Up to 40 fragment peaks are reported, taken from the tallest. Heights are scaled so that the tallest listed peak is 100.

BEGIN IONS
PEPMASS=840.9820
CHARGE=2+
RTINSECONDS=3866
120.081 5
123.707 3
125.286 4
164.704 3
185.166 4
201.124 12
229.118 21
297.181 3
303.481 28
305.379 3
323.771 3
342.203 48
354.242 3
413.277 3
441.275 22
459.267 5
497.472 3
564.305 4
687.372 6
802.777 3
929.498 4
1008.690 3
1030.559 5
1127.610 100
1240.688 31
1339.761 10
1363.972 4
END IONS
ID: DLLVLPTLELDNGLR
Match probability: 0.99
Modified residues: none | Chemical formula: C75H129N19O24 | Error: +2.2 ppm | Intensity explained: 79% | Backbone bonds with an ion: 8 of 14 | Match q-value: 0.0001 | Observed mass: 1679.949 Da | Order not shown by the fragments: D1-L2, L8-E9, L10-D11, N12-R15
Explained peaks:
1127.610 y10
342.203 b3
1240.688 y11
441.275 b4
229.118 b2
201.124 a2
1339.761 y12
687.372 y6
459.267 y4
1030.559 y9
929.498 y8
564.305 y10++
413.277 a4

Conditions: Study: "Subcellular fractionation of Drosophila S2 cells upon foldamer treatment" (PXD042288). The biological source of the sample is Drosophila melanogaster. Sample conditions: material: cultured cells; medium: Schneider's Drosophila medium; time: 48 h. Proteins were subjected to digestion with trypsin. The spectra come from Q Exactive HF, and fragmentation was by HCD.